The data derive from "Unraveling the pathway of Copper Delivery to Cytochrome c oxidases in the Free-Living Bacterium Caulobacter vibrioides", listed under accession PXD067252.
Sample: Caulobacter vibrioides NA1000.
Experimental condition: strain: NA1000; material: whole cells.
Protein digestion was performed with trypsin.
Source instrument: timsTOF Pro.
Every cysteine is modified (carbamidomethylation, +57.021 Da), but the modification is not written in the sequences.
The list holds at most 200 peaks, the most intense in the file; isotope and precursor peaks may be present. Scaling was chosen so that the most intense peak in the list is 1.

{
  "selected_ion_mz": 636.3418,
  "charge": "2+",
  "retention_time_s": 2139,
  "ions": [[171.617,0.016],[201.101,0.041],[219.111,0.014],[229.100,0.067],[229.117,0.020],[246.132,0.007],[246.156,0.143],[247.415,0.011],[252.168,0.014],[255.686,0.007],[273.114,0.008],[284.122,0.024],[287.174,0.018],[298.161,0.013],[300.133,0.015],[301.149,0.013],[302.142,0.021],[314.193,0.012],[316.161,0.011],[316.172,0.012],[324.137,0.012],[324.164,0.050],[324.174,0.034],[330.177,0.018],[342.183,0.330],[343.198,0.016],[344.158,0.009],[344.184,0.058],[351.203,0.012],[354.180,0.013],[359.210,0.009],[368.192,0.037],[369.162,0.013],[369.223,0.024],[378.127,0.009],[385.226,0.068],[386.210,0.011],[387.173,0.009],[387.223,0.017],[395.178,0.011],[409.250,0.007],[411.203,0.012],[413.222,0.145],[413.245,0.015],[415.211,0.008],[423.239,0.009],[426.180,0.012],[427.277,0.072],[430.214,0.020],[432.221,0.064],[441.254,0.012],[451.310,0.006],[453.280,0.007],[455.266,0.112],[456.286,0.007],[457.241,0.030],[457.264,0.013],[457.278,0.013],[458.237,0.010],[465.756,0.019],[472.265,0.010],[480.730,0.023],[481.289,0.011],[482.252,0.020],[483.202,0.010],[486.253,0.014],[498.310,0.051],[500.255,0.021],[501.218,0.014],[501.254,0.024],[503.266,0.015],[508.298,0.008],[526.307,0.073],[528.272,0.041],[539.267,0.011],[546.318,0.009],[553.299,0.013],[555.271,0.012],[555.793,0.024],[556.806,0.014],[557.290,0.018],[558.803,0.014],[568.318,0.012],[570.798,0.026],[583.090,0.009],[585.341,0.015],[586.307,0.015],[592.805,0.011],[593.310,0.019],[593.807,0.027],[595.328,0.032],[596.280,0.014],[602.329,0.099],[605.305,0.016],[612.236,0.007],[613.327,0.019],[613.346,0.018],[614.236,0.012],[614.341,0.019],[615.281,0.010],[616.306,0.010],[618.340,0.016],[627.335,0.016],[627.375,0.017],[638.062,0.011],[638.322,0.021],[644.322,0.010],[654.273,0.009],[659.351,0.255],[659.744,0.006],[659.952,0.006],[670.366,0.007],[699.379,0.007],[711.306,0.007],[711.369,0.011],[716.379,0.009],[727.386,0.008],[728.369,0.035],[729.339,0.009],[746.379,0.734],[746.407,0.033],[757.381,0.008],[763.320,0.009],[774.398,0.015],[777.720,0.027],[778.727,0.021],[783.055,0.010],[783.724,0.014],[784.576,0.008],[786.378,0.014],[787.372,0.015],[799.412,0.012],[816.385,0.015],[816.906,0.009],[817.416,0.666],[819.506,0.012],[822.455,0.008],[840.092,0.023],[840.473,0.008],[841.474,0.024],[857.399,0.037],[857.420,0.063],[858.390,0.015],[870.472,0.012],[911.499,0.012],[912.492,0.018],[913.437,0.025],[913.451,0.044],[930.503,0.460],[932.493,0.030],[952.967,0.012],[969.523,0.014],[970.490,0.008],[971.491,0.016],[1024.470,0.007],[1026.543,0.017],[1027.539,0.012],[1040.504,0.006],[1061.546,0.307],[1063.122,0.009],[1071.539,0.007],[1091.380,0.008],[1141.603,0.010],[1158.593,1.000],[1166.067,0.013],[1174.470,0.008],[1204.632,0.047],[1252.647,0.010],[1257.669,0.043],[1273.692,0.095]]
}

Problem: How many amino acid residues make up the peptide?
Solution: It has 13 residues.

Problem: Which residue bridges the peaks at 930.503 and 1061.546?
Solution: The gap equals 131.043 and corresponds to methionine (M), which has a residue mass of 131.040.

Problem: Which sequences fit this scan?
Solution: IPMLASGGIADAR
Posterior probability: 99%

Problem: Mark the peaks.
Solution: 229.100 int. PM, 246.156 y2, 314.193 a3, 316.172 int. MLA, 324.174 b3-H2O, 330.177 y7 2+, 342.183 b3, 344.158 y3-NH3, 413.222 int. PMLA, 427.277 a4, 432.221 y4, 455.266 b4, 457.241 y10-NH3 2+, 465.756 y10 2+, 498.310 a5, 500.255 int. PMLAS, 508.298 b5-H2O, 526.307 b5, 528.272 y5-NH3, 570.798 y12-H2O 2+, 585.341 a6, 595.328 b6-H2O, 602.329 y6, 613.346 b6, 627.335 prec-H2O 2+, 659.351 y7, 670.366 b7, 727.386 b8, 728.369 y8-H2O, 746.379 y8, 799.412 y9-H2O, 817.416 y9, 822.455 b9-H2O, 840.473 b9, 911.499 b10, 912.492 y10-H2O, 930.503 y10, 1026.543 b11, 1027.539 b11 isotope, 1061.546 y11, 1158.593 y12

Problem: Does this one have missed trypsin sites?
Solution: No missed cleavages.

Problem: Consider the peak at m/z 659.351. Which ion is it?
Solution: What appears at m/z 659.351 is y7, namely the last 7 residues (GGIADAR), charge 1+.

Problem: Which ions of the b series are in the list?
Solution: b3, b4, b5, b6, b7, b8, b9, b10 and b11.

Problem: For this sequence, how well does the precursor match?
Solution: Referenced to the computed m/z of 636.3425, the error is -1.0 ppm.